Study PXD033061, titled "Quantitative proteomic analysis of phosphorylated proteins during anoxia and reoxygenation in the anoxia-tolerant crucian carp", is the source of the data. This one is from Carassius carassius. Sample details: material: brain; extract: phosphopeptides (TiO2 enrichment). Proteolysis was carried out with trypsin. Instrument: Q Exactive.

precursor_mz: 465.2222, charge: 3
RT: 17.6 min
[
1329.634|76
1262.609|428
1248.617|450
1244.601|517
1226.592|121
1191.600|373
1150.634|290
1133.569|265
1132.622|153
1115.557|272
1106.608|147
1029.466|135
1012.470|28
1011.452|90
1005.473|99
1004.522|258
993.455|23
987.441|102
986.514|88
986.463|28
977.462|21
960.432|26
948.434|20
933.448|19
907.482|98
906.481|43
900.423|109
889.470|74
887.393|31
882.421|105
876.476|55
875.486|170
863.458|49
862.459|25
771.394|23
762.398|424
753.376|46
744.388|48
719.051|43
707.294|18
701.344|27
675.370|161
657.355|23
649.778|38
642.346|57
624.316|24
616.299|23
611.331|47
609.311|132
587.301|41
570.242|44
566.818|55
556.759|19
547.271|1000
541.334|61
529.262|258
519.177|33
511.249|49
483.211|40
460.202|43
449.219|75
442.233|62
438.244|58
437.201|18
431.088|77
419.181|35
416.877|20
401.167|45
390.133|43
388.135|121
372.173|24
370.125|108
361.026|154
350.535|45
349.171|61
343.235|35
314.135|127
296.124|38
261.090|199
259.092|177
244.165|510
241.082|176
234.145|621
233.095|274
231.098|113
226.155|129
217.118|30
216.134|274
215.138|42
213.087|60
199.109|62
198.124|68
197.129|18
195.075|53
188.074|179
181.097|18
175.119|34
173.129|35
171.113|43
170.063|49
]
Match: MEEELSKPTDSK
Reliability: firm
Alternative assignments: none
Intensity explained: 56%
Bond coverage: 9 of 11
Source protein: LOW QUALITY PROTEIN: microtubule-associated protein 1A-like (LOC113051363, A0A6P6KFF7)
Protein positions: 523-534
Observed mass: 1392.645 Da
Peaks accounted for:
171.113 PT-CO internal
181.097 PT-H2O internal
199.109 PT internal
216.134 y2-H2O
217.118 y2-NH3
226.155 KP internal
231.098 EE-CO internal
233.095 a2
234.145 y2
241.082 EE-H2O internal
259.092 EE internal
261.090 b2
296.124 PTD-H2O internal
314.135 PTD internal
349.171 y3
370.125 EEE-H2O internal
388.135 EEE internal
390.133 b3
401.167 PTDS internal
438.244 y8++
519.177 b4
529.262 y5-H2O
547.271 y5
657.355 y6-H2O
675.370 y6
744.388 y7-H2O
762.398 y7
875.486 y8
986.514 y9-H2O
1004.522 y9
1115.557 y10-H2O
1133.569 y10
1244.601 y11-H2O
1262.609 y11